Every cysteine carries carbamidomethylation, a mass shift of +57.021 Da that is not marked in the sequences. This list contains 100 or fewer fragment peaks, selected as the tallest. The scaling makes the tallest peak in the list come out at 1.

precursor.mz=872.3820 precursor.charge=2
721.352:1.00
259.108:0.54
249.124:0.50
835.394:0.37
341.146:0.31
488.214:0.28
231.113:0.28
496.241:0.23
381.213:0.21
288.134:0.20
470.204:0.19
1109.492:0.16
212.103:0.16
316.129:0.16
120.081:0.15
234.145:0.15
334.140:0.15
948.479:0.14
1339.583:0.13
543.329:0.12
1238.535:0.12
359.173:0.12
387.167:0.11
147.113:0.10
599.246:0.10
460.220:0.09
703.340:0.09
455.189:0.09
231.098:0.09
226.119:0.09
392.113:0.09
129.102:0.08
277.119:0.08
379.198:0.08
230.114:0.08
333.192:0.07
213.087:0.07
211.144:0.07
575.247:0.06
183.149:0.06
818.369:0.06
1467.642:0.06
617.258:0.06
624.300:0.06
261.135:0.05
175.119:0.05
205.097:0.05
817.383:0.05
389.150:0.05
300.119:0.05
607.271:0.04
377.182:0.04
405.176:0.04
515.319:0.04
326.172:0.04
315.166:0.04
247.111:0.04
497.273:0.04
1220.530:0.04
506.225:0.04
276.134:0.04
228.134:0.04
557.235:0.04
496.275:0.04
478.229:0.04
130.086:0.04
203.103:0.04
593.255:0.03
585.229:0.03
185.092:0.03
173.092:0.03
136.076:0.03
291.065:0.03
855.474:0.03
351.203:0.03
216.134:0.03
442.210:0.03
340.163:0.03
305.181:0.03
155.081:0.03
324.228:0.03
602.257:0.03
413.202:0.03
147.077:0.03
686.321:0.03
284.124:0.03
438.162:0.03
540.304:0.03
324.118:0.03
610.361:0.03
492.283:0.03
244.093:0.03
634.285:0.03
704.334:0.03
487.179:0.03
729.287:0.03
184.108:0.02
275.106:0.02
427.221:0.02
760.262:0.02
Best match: EFGATECIN[Deamidated]PQDFSK
Chance of being right: 0.99
Next best: none found
Modified residues: deamidation on N9 | Chemical formula: C75H110N18O28S | Calculated mass: 1742.7458 Da | Precursor error: +2.1 ppm | Intensity explained: 64% | Cleavages seen: 11 of 14 | Organism: Homo sapiens | Neutral mass: 1742.749 Da
Fragment ions:
- 147.113: y1
- 234.145: y2
- 381.213: y3
- 496.241: y4
- 624.300: y5
- 721.352: y6
- 1109.492: y9
- 1238.535: y10
- 1339.583: y11
- 1467.642: y13
- 277.119: b2
- 334.140: b3
- 405.176: b4
- 506.225: b5
- 129.102: y1-H2O
- 130.086: y1-NH3
- 216.134: y2-H2O
- 478.229: y4-H2O
- 607.271: y5-NH3
- 703.340: y6-H2O
- 818.369: y7-H2O
- 1220.530: y10-H2O
- 259.108: b2-H2O
- 316.129: b3-H2O
- 387.167: b4-H2O
- 488.214: b5-H2O
- 617.258: b6-H2O
- 249.124: a2
- 377.182: a4
- 155.081: internal AT-H2O
- 173.092: internal AT
- 185.092: internal N[Deamidated]P-CO
- 203.103: internal TE-CO
- 205.097: internal FG
- 212.103: internal GAT-H2O
- 213.087: internal N[Deamidated]P
- 226.119: internal PQ
- 230.114: internal GAT
- 231.098: internal TE
- 244.093: internal QD
- 276.134: internal FGA
- 326.172: internal IN[Deamidated]P
- 341.146: internal N[Deamidated]PQ
- 389.150: internal CIN[Deamidated]
- 575.247: internal PQDFS
- 120.081: imm F

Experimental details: The sample analysed here came from Homo sapiens. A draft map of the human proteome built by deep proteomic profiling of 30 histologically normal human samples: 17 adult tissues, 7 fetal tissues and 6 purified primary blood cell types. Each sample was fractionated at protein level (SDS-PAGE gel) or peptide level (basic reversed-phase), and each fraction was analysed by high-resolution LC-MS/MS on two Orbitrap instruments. Sample details: clinical group: histologically normal; time: fetal; material: brain; extract: basic reversed-phase peptide fractionation; method: basic reversed-phase fractionation, LTQ Orbitrap Elite; fraction: 24. Cleavage enzyme: trypsin. Fragment ions were generated by HCD.